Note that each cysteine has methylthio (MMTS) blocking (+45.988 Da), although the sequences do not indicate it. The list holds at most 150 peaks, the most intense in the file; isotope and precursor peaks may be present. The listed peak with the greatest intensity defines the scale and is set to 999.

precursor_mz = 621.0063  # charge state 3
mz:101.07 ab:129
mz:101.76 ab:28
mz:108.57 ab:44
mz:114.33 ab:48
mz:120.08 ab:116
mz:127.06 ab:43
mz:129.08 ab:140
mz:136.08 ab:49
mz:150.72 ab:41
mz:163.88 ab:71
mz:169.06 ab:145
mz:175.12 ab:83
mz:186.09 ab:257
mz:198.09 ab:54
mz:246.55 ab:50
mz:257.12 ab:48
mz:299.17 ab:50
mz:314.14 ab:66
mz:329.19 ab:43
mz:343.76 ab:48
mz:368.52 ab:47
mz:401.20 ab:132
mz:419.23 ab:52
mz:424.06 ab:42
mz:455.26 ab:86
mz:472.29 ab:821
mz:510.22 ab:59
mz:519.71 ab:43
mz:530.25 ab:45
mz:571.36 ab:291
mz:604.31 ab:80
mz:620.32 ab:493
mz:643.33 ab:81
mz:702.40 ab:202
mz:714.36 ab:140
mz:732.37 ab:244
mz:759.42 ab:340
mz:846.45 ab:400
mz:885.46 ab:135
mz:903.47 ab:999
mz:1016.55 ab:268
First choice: GQQSFLAILGSGMVPLSR
Confidence in the match: 99%
Also possible: nothing close
Formula: C82H137N23O24S; Theoretical neutral mass: 1859.9928 Da; Error: +2.3 ppm; Explained intensity: 73%; Bonds covered: 11 of 17; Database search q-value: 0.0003; Measured neutral mass: 1859.997 Da
What each peak is:
  175.12 y1 +R
  472.29 y4 +PLS
  571.36 y5 +V
  702.40 y6 +M
  759.42 y7 +G
  846.45 y8 +S
  903.47 y9 +G
  1016.55 y10 +L
  186.09 b2 +GQ
  314.14 b3 +Q
  732.37 b7
  455.26 y4-NH3
  885.46 y9-H2O
  169.06 b2-NH3
  643.33 b6-H2O
  714.36 b7-H2O
  257.12 internal QQ
  419.23 internal SFLA
  120.08 F immonium

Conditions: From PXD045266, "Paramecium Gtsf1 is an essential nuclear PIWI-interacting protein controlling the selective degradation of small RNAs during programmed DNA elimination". Sample organism: Paramecium triaurelia. Recorded for this sample: strain: 51; material: whole cells; time: about 1.5 h before onset of autogamy; extract: anti-FLAG immunoprecipitation. Enzyme: trypsin. Mass spectrometer used: LTQ Orbitrap Elite.